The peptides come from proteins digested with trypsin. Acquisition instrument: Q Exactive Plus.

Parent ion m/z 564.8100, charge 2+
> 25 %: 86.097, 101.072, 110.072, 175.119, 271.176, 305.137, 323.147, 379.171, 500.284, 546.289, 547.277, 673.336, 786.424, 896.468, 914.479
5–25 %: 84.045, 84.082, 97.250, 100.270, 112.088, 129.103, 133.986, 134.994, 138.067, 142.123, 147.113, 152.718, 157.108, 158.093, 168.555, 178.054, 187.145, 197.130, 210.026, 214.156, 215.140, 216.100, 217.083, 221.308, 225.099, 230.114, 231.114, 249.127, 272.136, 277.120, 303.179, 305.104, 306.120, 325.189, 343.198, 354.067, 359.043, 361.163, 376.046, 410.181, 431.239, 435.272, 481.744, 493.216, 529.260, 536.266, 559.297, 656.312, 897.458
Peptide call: LTQLNQQQR (0.99)
Mods: none
Chemical formula: C46H81N17O16
Calculated mass: 1127.6047 Da
Mass error: +0.6 ppm
Matched intensity: 42%
Cleavages seen: 7 of 8
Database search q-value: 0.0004
Neutral mass: 1127.605 Da
Fragment annotation: 84.045 = imm(Q-NH3); 86.097 = imm(L/I); 101.072 = imm(Q); 112.088 = imm(R-NH3); 157.108 = y1-H2O; 158.093 = y1-NH3; 175.119 = y1; 187.145 = a2; 197.130 = b2-H2O; 215.140 = b2; 303.179 = y2; 325.189 = b3-H2O; 343.198 = b3; 431.239 = y3; 559.297 = y4; 656.312 = y5-NH3; 673.336 = y5; 786.424 = y6; 897.458 = y7-NH3; 914.479 = y7